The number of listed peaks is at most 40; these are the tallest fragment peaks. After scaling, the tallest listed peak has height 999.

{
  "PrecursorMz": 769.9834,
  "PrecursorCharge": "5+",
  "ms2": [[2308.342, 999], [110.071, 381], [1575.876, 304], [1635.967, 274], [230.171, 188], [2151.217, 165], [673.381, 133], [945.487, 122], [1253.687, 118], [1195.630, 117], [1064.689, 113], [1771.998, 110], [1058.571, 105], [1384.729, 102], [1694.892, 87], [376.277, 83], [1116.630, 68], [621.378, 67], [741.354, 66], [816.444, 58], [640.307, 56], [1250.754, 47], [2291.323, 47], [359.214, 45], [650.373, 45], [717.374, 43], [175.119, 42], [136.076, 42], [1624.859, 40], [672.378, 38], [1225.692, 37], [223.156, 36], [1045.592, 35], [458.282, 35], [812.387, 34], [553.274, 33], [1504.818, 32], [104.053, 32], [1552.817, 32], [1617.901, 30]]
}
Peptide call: (+42.01)-SYK(+229.16)PNLAAHMPAAALNAAGSVHSPSTSMATSSQYR, probable
Molecular formula: C162[13C]4H262N47[15N]O53S2 | Monoisotopic mass: 3844.8828 Da | Mass error: -0.6 ppm | Matched intensity: 31% | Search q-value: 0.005 | Protein's organism: Homo sapiens | Observed mass: 3844.881 Da
Marked peaks: 110.071 is Imm-H, 230.171 is intact tag, 1253.687 is b9, 1384.729 is b10, 1694.892 is b14, 1116.630 is b8, 741.354 is y6, 640.307 is y5, 650.373 is b3, 175.119 is y1, 136.076 is Imm-Y, 1225.692 is a9, 1045.592 is b7, 812.387 is y7, 553.274 is y4, 104.053 is Imm-M, 1552.817 is b12

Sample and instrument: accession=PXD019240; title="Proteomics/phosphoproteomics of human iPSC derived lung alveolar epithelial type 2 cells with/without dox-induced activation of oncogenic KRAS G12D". The sample was taken from Homo sapiens. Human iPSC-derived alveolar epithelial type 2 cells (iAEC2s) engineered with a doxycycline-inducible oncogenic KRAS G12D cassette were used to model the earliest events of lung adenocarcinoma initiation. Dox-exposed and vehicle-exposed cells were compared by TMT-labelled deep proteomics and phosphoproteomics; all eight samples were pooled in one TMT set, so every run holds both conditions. Sample details: strain: iPSC line with NKX2-1 GFP and SFTPC tdTomato reporters; material: iPSC-derived alveolar epithelial type 2 cells; genotype: doxycycline-inducible KRAS G12D in AAVS1; extract: whole proteome; tmt mix: doxycycline vs vehicle. Digestion of the proteins employed trypsin. Source instrument: Q Exactive HF-X. Note that fragments of known charge are reported as if singly charged.